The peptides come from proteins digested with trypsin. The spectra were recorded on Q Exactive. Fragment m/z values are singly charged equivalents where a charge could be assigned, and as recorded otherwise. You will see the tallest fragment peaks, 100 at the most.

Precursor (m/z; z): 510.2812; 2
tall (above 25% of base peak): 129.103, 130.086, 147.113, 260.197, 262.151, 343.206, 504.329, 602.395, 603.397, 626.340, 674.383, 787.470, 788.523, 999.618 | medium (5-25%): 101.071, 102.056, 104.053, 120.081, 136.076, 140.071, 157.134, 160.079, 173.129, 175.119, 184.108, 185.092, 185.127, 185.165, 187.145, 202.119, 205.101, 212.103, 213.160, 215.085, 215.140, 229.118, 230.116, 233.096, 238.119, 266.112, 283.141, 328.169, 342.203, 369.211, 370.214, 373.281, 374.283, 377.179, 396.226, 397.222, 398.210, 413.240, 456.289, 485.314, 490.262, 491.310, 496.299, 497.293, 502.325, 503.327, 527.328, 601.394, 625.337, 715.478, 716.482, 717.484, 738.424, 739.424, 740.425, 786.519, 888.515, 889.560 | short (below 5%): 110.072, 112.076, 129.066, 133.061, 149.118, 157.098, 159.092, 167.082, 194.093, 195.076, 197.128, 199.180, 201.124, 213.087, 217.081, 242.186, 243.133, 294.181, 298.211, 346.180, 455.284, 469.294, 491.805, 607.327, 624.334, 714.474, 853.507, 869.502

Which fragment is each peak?
175.119 [y1 +R], 262.151 [y2 +S], 377.179 [y3 +D], 490.262 [y4 +L], 674.383 [y6 +AL], 787.470 [y7 +L], 888.515 [y8 +T], 233.096 [b2 +MT], 346.180 [b3 +L], 215.085 [b2-H2O], 328.169 [b3-H2O], 205.101 [a2], 104.053 [Imm-M]

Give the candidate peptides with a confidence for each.
MTLALLDSR
How sure: 0.99

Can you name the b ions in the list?
b2 and b3.

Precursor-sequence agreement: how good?
The theoretical m/z is 510.2813, which gives an error of -0.3 ppm.